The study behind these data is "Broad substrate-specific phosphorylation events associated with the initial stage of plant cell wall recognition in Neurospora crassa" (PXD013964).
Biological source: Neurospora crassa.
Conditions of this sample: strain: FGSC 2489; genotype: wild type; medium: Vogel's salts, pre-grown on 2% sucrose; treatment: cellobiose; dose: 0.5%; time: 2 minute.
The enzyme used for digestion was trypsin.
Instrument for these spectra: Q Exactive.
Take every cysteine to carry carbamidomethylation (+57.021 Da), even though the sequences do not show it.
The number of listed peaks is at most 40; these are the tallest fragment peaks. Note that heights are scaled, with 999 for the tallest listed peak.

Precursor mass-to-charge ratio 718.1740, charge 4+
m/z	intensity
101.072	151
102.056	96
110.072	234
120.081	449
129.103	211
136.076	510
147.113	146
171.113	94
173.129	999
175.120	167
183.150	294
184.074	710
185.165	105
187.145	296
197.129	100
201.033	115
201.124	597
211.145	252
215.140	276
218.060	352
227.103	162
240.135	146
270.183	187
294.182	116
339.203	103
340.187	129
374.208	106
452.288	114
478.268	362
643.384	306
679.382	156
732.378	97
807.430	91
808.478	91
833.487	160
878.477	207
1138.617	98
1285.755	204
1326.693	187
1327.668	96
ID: SLVGLIPLYATLTLEPELINKLPSFK [60%] or none of these [40%]
Fragment matches:
| m/z | ion |
|---|---|
| 102.056 | Imm-E |
| 120.081 | Imm-F |
| 129.103 | y1-H2O |
| 136.076 | Imm-Y |
| 147.113 | y1 |
| 171.113 | int(GL) |
| 173.129 | a2 |
| 183.150 | int(IP-CO) |
| 187.145 | int(TL-CO) |
| 197.129 | int(TL-H2O) |
| 201.124 | b2 |
| 211.145 | int(IP) |
| 215.140 | int(TL) |
| 227.103 | int(EP) |
| 270.183 | int(LVG) |
| 294.182 | y2 |
| 339.203 | b4-H2O |
| 340.187 | int(LEP) |
| 374.208 | int(PLY) |
| 452.288 | b5-H2O |
| 478.268 | y4 |
| 643.384 | y11++ |
| 833.487 | y7 |
| 1285.755 | y11 |